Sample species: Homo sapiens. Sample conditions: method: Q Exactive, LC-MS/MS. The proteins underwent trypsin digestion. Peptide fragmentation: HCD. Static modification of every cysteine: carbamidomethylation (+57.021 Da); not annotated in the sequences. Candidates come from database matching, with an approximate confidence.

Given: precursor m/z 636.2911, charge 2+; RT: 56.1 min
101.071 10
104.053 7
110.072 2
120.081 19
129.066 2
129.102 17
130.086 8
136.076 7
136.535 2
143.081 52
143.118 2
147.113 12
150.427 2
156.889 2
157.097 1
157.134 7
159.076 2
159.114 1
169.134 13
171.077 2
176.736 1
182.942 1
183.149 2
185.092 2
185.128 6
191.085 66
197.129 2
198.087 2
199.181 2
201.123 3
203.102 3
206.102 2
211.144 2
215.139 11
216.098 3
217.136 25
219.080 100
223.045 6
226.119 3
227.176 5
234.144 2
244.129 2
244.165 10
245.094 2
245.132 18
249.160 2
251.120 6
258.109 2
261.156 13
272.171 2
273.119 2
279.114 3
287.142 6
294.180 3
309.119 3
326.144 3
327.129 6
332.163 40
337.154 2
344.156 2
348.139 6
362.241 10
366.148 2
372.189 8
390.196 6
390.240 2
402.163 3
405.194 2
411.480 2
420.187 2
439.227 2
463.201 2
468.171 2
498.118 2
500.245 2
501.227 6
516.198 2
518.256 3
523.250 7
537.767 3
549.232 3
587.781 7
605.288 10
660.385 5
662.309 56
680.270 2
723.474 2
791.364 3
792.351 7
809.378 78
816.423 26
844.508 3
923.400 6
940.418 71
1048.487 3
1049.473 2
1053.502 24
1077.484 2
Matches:
  SMIMFGSQENK	almost certain
Modifications: none
Precursor mass error: -0.7 ppm
Protein match: E3 ubiquitin-protein ligase UBR5 (UBR5, O95071)
Measured neutral mass: 1270.568 Da
Peak labels: b2+ 219.08, y7+ 809.38, y8+ 940.42, a2+ 191.09, y6+ 662.31, b3+ 332.16, int MI-CO 217.14, y9+ 1053.50, Imm-F 120.08, int MI 245.13, y1-H2O+ 129.10, y2+ 261.16, y1+ 147.11, y5+ 605.29, Imm-Q 101.07, y3-H2O+ 372.19, y1-NH3+ 130.09, Imm-M 104.05, y7-NH3+ 792.35, y3+ 390.20, int MF-CO 251.12, y8-NH3+ 923.40, y4-NH3+ 501.23, int SQ 216.10, int GSQE 402.16, y4+ 518.26, y7-H2O+ 791.36, int MF 279.11, b4+ 463.20, int SQ-H2O 198.09, int GSQ 273.12, y7++ 405.19, y2-NH3+ 244.13, y4-H2O+ 500.25, int QE 258.11, int FGSQ 420.19